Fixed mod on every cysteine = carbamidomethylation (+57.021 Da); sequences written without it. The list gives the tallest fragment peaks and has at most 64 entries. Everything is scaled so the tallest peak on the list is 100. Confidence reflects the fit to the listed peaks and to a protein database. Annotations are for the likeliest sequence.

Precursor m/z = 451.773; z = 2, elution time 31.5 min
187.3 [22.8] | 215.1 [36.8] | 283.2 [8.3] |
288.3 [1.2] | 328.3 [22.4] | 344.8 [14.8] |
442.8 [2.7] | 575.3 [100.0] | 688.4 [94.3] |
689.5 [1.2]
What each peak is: 575.3 is y5 | 688.4 is y6 | 344.8 is y6²⁺ | 215.1 is b2 | 328.3 is b3 | 187.3 is a2 | 442.8 is precursor-H2O²⁺ | 689.5 is y6 13C
Potential peptides:
- TLLPAM(+15.99)IK [fairly high]
Formula: C41H75N9O11S | Monoisotopic mass: 901.5307 Da | Cleavages seen: 2 of 7 | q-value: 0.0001 | Precursor neutral mass: 901.531 Da | Residues the ladder does not order: T1-L2, P4-K8

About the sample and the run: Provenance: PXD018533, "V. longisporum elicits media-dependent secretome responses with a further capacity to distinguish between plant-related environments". Taxon: Verticillium longisporum. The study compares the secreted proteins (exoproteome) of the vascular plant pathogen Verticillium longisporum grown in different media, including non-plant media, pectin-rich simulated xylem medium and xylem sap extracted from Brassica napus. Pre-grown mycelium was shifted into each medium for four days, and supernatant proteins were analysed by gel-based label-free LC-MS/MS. The sample: strain: Vl43; material: culture supernatant (exoproteome); medium: simulated xylem medium; time: 4 days in test medium after 4 days pre-culture. Proteins were cut into peptides with trypsin. The peptide ions were fragmented by CID; the mass spectrometer was LTQ Orbitrap Velos. The fragment scans are low resolution (about ±0.5 m/z).